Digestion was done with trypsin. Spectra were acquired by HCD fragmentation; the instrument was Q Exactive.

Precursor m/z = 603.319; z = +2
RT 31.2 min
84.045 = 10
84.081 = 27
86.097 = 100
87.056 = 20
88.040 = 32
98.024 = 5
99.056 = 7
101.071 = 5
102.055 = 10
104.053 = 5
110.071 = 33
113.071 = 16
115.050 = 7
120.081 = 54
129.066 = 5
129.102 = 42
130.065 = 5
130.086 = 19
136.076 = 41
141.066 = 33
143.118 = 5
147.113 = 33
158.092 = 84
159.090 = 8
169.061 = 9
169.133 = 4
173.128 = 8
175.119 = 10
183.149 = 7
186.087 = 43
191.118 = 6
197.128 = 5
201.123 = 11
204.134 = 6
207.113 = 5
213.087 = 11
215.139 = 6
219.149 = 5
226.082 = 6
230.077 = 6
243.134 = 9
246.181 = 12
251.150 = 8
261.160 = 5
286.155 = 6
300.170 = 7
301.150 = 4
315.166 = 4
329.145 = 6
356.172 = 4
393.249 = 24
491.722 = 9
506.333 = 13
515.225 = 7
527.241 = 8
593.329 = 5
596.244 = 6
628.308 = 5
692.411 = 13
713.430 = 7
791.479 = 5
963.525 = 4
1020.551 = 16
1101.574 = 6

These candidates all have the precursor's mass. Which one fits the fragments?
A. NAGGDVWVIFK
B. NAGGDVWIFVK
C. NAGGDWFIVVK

B, peptide NAGGDVWIFVK. For the b and y ions, the match counts are 7 for A, 9 for B and 6 for C.

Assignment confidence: very high, 99%
Annotated peaks: 147.11 [y1], 246.18 [y2], 393.25 [y3], 506.33 [y4], 692.41 [y5], 791.48 [y6], 963.53 [y8], 1020.55 [y9], 186.09 [b2], 129.10 [y1-H2O], 130.09 [y1-NH3], 169.06 [b2-NH3], 226.08 [b3-NH3], 87.06 [a1], 158.09 [a2], 101.07 [internal AG-CO], 115.05 [internal GG], 129.07 [internal AG], 230.08 [internal GGD], 261.16 [internal IF], 286.16 [internal VW], 300.17 [internal WI], 329.15 [internal GGDV], 84.08 [imm(K-NH3)], 86.10 [imm(L/I)], 88.04 [imm(D)], 120.08 [imm(F)], 159.09 [imm(W)]